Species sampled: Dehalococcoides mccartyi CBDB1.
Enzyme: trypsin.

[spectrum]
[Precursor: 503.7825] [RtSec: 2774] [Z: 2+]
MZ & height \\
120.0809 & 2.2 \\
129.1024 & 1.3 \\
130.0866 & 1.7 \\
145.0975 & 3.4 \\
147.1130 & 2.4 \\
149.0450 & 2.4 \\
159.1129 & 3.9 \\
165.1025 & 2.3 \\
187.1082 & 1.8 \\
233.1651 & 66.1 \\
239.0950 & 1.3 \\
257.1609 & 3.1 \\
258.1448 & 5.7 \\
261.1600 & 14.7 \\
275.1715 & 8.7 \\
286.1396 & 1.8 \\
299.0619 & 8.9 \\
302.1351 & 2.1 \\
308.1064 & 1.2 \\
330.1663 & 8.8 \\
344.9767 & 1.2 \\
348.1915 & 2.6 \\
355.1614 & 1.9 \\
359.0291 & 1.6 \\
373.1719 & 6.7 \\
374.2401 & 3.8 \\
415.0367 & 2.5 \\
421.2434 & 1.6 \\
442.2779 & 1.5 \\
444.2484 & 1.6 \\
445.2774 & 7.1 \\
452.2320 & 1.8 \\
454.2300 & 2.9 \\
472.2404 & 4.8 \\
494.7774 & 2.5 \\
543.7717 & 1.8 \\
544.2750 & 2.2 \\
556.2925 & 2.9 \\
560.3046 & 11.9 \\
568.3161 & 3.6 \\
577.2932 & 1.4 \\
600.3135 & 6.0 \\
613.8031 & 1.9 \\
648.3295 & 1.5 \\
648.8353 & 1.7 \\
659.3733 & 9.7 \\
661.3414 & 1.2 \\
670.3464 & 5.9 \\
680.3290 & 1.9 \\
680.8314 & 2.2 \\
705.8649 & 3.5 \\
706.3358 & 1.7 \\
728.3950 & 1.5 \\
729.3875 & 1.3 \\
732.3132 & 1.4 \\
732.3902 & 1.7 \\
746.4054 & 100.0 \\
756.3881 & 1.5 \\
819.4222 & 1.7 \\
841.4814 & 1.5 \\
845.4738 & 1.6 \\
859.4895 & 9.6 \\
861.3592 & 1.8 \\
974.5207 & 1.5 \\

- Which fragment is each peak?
  147.1130 = y1, 275.1715 = y2, 374.2401 = y3, 445.2774 = y4, 560.3046 = y5, 659.3733 = y6, 746.4054 = y7, 859.4895 = y8, 261.1600 = b2, 348.1915 = b3, 732.3902 = b7, 129.1024 = y1-H2O, 130.0866 = y1-NH3, 257.1609 = y2-H2O, 258.1448 = y2-NH3, 728.3950 = y7-H2O, 841.4814 = y8-H2O, 421.2434 = y8-H2O++, 544.2750 = b5-H2O, 233.1651 = a2, 494.7774 = parent-H2O++, 159.1129 = int(SV-CO), 187.1082 = int(SV), 286.1396 = int(VDA), 302.1351 = int(SVD), 373.1719 = int(SVDA), 120.0809 = imm(F)

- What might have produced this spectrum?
  FLSVDAVQK (99%)

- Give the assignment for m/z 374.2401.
  The signal at m/z 374.2401 corresponds to y3, namely the last 3 residues (VQK), charge 1+.

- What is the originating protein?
  Transketolase (tkt, A0A916KM60), residues 16 to 24.